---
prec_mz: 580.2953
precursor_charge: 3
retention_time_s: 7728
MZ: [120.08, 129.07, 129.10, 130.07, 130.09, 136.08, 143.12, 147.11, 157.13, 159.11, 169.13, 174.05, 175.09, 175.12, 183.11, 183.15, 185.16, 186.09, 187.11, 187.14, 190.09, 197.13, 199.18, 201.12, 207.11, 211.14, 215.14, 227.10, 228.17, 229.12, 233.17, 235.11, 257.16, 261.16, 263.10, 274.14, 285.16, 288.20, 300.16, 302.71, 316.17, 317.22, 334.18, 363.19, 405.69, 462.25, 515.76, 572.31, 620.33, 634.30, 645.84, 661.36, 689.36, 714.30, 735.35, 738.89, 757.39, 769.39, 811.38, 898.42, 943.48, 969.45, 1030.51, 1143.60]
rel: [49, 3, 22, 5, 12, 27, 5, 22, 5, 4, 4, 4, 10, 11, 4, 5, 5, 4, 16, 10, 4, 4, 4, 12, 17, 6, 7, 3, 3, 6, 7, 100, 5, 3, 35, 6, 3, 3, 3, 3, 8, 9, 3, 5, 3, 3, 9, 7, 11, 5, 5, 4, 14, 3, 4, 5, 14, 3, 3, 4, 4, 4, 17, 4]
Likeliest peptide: DFVSFISK(cm)HSTDGLK (75%)
Annotated peaks:
y1 147.11
y3 317.22
y3++ 159.11
y6 620.33
y7 757.39
y8 943.48
y9 1030.51
y9++ 515.76
y10 1143.60
y10++ 572.31
y11++ 645.84
y12++ 689.36
y13++ 738.89
b2 263.10
y1-H2O 129.10
y1-NH3 130.09
a2 235.11
a3 334.18
int(IS-H2O) 183.11
int(VS) 187.11
int(IS) 201.12
int(FI-CO) 233.17
int(FI) 261.16
int(SK(cm)) 274.14
Imm-F 120.08

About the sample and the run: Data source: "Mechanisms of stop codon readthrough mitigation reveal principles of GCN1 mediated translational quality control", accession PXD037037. Species listed for the study: Caenorhabditis elegans and Homo sapiens. Proteolysis: trypsin. Note that the data were acquired on Q Exactive HF with HCD fragmentation.